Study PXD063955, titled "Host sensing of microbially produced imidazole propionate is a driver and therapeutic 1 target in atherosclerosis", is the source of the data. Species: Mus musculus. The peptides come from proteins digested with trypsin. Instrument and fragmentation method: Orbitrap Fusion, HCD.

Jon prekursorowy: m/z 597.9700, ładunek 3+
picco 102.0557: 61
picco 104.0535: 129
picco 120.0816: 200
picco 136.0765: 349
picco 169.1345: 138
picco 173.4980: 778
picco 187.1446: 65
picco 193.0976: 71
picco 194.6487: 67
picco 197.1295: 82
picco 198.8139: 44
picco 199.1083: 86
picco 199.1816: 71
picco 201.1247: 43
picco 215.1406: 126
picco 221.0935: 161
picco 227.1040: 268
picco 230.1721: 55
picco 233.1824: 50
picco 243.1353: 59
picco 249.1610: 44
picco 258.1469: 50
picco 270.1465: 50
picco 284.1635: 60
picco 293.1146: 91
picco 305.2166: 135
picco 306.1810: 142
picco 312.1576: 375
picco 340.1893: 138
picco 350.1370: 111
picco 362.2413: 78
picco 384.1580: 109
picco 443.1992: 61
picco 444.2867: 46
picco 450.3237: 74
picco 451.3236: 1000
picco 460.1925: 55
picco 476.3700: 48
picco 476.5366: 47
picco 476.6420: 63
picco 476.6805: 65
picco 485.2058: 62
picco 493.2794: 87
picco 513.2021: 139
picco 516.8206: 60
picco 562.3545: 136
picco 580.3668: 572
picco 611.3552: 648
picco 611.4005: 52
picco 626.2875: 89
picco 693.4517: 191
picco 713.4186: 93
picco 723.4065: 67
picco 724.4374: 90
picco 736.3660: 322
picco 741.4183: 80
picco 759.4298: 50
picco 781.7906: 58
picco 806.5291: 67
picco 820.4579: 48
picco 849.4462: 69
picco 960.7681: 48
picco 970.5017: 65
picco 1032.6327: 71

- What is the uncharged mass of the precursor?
  Neutral mass: 1790.888 Da; formula: (m/z − 1.00728) × 3.

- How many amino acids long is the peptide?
  12 residues.

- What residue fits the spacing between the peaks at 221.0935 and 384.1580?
  The distance between the peaks is 163.0645, which fits the residue mass of tyrosine (Y), 163.0633.

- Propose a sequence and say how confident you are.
  1. YGYEIPVDMLC(cam)K(tmtpro) [high, 99%]

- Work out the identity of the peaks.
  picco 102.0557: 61 immonium E
picco 104.0535: 129 immonium M
picco 120.0816: 200 ?
picco 136.0765: 349 immonium Y
picco 169.1345: 138 ?
picco 173.4980: 778 ?
picco 187.1446: 65 ?
picco 193.0976: 71 a2
picco 194.6487: 67 ?
picco 197.1295: 82 ?
picco 198.8139: 44 ?
picco 199.1083: 86 ?
picco 199.1816: 71 ?
picco 201.1247: 43 ?
picco 215.1406: 126 ?
picco 221.0935: 161 b2
picco 227.1040: 268 ?
picco 230.1721: 55 ?
picco 233.1824: 50 ?
picco 243.1353: 59 ?
picco 249.1610: 44 ?
picco 258.1469: 50 ?
picco 270.1465: 50 ?
picco 284.1635: 60 ?
picco 293.1146: 91 ?
picco 305.2166: 135 cleaved tag
picco 306.1810: 142 y2^2+
picco 312.1576: 375 int. PVD
picco 340.1893: 138 int. EIP
picco 350.1370: 111 int. GYE
picco 362.2413: 78 ?
picco 384.1580: 109 b3
picco 443.1992: 61 int. PVDM
picco 444.2867: 46 ?
picco 450.3237: 74 ?
picco 451.3236: 1000 y1
picco 460.1925: 55 ?
picco 476.3700: 48 ?
picco 476.5366: 47 ?
picco 476.6420: 63 ?
picco 476.6805: 65 ?
picco 485.2058: 62 a4
picco 493.2794: 87 ?
picco 513.2021: 139 b4
picco 516.8206: 60 ?
picco 562.3545: 136 ?
picco 580.3668: 572 ?
picco 611.3552: 648 y2
picco 611.4005: 52 ?
picco 626.2875: 89 b5
picco 693.4517: 191 ?
picco 713.4186: 93 ?
picco 723.4065: 67 ?
picco 724.4374: 90 y3
picco 736.3660: 322 ?
picco 741.4183: 80 ?
picco 759.4298: 50 ?
picco 781.7906: 58 ?
picco 806.5291: 67 ?
picco 820.4579: 48 ?
picco 849.4462: 69 ?
picco 960.7681: 48 ?
picco 970.5017: 65 y5
picco 1032.6327: 71 ?

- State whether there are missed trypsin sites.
  There are none.

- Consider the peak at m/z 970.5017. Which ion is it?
  The ion y5 gives the peak at m/z 970.5017; it corresponds to the last 5 residues (DMLCK), charge 1+.